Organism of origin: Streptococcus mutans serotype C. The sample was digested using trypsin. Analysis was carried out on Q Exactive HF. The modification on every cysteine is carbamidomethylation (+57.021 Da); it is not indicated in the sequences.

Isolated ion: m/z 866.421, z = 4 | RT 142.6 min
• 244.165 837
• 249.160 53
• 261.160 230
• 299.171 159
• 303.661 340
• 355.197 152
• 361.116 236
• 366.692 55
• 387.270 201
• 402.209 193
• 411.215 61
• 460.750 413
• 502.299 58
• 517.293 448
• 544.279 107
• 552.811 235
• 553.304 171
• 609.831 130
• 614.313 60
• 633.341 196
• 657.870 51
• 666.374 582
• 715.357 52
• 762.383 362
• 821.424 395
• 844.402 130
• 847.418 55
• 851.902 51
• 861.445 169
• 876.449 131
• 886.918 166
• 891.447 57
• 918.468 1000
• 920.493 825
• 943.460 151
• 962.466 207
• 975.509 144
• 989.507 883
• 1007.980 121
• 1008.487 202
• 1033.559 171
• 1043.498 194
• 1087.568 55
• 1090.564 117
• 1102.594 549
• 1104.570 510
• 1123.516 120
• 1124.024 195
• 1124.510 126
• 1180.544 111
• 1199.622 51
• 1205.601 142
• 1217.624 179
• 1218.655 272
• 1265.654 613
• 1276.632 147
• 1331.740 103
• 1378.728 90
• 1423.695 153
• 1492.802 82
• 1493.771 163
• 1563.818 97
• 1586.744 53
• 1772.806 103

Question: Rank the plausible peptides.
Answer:
#1 LFTEAKGEVELCAEIADYFADKAEEFLEPK, probability 0.99

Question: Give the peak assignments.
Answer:
y(2) 244.165
b(2) 261.160
y(3)-H2O 355.197
CAE internal 361.116
b(5)-H2O 544.279
b(8) 876.449
y(15)²⁺ 886.918
y(7) 891.447
y(16)²⁺ 943.460
y(8) 962.466
b(9) 975.509
y(17)²⁺ 1007.980
y(17)²⁺ 13C 1008.487
y(18)²⁺ 1043.498
y(9) 1090.564
b(10) 1104.570
y(19)²⁺ 1123.516
y(19)²⁺ 13C 1124.024
b(11)-H2O 1199.622
y(10) 1205.601
b(11) 1217.624
y(11) 1276.632
y(12) 1423.695
y(13) 1586.744
y(15) 1772.806

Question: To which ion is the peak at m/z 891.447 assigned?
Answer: Ion: y(7). m/z: 891.447. Corresponds to the last 7 residues (EEFLEPK), charge 1+.